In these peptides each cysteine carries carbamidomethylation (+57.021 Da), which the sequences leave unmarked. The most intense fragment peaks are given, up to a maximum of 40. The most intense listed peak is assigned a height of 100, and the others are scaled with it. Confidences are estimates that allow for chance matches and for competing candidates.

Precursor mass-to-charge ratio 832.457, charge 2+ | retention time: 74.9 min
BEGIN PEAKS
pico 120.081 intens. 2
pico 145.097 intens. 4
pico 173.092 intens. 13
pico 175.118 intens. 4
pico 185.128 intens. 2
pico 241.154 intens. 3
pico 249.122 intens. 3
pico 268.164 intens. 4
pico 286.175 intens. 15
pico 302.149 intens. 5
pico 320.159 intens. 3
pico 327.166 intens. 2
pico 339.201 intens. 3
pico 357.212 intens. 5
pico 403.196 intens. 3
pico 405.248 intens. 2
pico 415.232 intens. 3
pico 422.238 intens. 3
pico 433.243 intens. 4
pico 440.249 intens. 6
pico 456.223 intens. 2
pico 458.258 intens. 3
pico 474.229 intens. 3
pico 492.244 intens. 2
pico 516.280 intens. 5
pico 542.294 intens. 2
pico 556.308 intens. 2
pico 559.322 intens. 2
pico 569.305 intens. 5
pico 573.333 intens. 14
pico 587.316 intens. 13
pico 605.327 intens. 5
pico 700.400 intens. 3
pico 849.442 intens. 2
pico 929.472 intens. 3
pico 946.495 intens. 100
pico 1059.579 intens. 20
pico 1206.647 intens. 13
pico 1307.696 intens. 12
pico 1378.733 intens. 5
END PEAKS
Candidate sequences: {"TALATFIPFEPTSIR": "firm"}
Explained intensity: 88%
Stretches of unproven order: T1-A2, F9-E10, P11-I14
Ions assigned: y8 at 946.50; y9 at 1059.58; b3 at 286.18; y5 at 573.33; y10 at 1206.65; b2 at 173.09; b6-18 at 587.32; y11 at 1307.70; b5-18 at 440.25; b6 at 605.33; int ATF-18 at 302.15; y12 at 1378.73; b4 at 357.21; y1 at 175.12; b3-18 at 268.16; a2 at 145.10; int LATF at 433.24; b7-18 at 700.40; b4-18 at 339.20; int TF at 249.12; int ATF at 320.16; b5 at 458.26; y8-17 at 929.47; Imm-F at 120.08; int AL at 185.13; y5-17 at 556.31; y7 at 849.44

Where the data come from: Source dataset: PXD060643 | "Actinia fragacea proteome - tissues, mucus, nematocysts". The sample was taken from Actinia fragacea. The sample: material: nematocysts; extract: SDT buffer protein extract, trypsin digest. Protease: trypsin. Mass spectrometer: Q Exactive HF.